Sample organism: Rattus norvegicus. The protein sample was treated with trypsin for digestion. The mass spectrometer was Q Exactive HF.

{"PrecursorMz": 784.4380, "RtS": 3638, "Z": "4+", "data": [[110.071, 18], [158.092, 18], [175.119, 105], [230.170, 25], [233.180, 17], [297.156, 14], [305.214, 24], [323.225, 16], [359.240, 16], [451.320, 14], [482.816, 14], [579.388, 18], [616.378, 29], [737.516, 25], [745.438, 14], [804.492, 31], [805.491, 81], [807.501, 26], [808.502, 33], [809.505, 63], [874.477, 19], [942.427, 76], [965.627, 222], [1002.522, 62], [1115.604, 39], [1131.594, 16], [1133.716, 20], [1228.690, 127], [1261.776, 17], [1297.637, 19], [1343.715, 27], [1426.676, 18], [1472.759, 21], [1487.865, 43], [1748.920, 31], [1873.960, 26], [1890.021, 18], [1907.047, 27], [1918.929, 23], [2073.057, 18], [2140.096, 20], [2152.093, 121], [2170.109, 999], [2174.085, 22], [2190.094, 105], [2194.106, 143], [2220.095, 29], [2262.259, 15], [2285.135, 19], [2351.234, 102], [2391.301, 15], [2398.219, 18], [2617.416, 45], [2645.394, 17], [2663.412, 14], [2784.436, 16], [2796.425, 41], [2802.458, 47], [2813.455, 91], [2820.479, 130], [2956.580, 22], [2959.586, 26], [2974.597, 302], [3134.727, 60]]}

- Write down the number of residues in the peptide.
  Length: 23 residues.

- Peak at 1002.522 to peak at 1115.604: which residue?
  Gap of 113.082 observed, consistent with residue mass 113.084 for leucine or isoleucine (L/I).

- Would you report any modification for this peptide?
  Yes, as follows: a TMTpro tag on the N-terminus, a TMTpro tag on K1 and deamidation on N12.

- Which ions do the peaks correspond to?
  175.12 [y1 +R]; 359.24 [y3 +AL]; 616.38 [y6 +GSI]; 1002.52 [y9 +EEQ]; 1115.60 [y10 +L]; 1228.69 [y11 +L]; 1343.72 [y12 +N(deam)]; 1472.76 [y13 +E]; 1873.96 [y17]; 2073.06 [y19 +AQ]; 2170.11 [y20 +P]; 2285.14 [y21 +D]; 2398.22 [y22 +L]; 737.52 [b1 +(tmtpro)-K(tmtpro)]; 965.63 [b3 +LD]; 1133.72 [b5 +PA]; 1261.78 [b6 +Q]; 1907.05 [b12]; 2262.26 [b15 +LLE]; 2391.30 [b16 +E]; 2663.41 [b19 +QGS]; 158.09 [y1-NH3]; 2152.09 [y20-H2O]; 1890.02 [b12-NH3]; 2645.39 [b19-H2O]; 3134.73 [precursor]; 297.16 [int. PAQ]; 305.21 [tag ion]

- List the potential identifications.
  (tmtpro)-K(tmtpro)LDPAQSASREN(deam)LLEEQGSIALR
How sure: firm, 99%

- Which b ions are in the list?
  b1, b3, b5, b6, b12, b15, b16 and b19.